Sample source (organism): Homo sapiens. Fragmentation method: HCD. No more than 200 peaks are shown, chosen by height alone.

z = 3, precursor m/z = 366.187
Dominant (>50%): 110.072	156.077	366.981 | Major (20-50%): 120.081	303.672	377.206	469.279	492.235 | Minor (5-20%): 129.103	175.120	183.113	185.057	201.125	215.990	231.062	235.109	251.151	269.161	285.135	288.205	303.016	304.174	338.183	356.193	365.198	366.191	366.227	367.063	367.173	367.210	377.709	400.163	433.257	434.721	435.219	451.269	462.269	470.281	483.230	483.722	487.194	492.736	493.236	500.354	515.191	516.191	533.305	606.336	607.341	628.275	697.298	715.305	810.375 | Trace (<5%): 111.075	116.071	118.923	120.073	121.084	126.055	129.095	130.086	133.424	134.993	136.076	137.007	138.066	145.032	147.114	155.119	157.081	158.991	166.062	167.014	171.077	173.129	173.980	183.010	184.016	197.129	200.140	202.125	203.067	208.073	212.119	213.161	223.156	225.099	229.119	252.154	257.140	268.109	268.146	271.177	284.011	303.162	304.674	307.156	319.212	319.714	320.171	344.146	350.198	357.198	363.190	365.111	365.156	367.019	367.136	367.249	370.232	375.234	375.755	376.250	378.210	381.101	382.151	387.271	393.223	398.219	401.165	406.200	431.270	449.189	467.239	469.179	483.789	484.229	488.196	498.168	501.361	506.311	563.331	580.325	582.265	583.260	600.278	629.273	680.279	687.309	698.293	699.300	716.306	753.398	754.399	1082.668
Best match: LDDFHLSIH - almost certain
Monoisotopic mass: 1095.5349 Da
Explained intensity: 61%
Bond coverage: 8 of 8
Protein match: Segment polarity protein dishevelled homolog DVL-3 (DVL3, Q92997)
Residues: 401-409
Organism: Homo sapiens
Precursor neutral mass: 1095.539 Da
Residues the ladder does not order: none
Interpreted peaks:
156.077: y1
110.072: imm(H)
120.081: imm(F)
492.235: y8 2+
303.672: y5 2+
469.279: y4
377.206: y6 2+
356.193: y3
492.736: y8 2+ M+1
515.191: internal-DDFH
606.336: y5
285.135: internal-FH
304.174: y5 2+ M+1
251.151: y2-H2O
377.709: y6 2+ M+1
628.275: b5
451.269: y4-H2O
269.161: y2
810.375: b7-H2O
607.341: y5 M+1
201.125: a2
470.281: y4 M+1
483.230: y8-H2O 2+
338.183: y3-H2O
400.163: internal-DFH
493.236: y8 2+ M+2
434.721: y7 2+
231.062: internal-DD
435.219: y7 2+ M+1
516.191: internal-DDFH M+1
357.198: y3 M+1
229.119: b2
257.140: internal-FH-CO
600.278: a5
111.075: imm(H) M+1
203.067: internal-DD-CO
157.081: y1 M+1
629.273: b5 M+1
398.219: internal-FHL
121.084: imm(F) M+1
753.398: y6
344.146: b3
401.165: internal-DFH M+1
754.399: y6 M+1
138.066: y1-H2O
378.210: y6 2+ M+2
252.154: y2-H2O M+1
304.674: y5 2+ M+2